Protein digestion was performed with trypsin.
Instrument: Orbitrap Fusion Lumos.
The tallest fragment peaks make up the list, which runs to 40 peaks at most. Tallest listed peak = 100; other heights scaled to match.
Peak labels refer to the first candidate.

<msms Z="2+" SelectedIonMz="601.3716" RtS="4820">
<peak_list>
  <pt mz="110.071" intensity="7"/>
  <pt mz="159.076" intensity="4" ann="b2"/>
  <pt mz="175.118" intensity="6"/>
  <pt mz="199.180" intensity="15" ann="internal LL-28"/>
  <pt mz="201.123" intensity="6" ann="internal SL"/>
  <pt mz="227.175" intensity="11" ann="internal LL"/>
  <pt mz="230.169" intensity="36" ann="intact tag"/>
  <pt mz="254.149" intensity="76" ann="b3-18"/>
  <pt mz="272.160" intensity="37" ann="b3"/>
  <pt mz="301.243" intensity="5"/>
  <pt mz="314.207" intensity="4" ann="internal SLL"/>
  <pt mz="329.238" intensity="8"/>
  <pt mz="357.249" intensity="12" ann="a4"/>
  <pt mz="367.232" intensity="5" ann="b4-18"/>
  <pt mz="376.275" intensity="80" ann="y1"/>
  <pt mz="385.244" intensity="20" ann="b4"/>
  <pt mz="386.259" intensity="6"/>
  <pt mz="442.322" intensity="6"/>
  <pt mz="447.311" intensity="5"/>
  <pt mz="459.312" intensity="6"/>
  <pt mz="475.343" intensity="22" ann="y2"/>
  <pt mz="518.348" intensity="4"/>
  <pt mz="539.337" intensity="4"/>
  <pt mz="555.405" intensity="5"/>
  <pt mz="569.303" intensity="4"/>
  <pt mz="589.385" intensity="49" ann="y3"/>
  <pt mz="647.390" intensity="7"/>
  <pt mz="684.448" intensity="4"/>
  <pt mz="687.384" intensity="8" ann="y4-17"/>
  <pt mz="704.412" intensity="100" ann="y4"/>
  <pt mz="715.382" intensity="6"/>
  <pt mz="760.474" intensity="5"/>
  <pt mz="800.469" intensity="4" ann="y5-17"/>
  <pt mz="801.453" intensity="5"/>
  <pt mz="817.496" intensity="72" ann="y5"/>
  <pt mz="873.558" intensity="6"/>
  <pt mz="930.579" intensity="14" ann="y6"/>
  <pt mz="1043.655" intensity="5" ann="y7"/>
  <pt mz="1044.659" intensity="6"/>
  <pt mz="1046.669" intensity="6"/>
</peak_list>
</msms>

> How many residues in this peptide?
Number of residues: 9.

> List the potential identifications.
{"ASLLIDNVK(tmt)": "confident"}

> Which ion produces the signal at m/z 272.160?
The signal at m/z 272.160 is annotated b3: the first 3 residues (ASL), charge 1+.

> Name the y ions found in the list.
y1, y2, y3, y4, y5, y6 and y7.

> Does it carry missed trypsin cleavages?
No missed sites.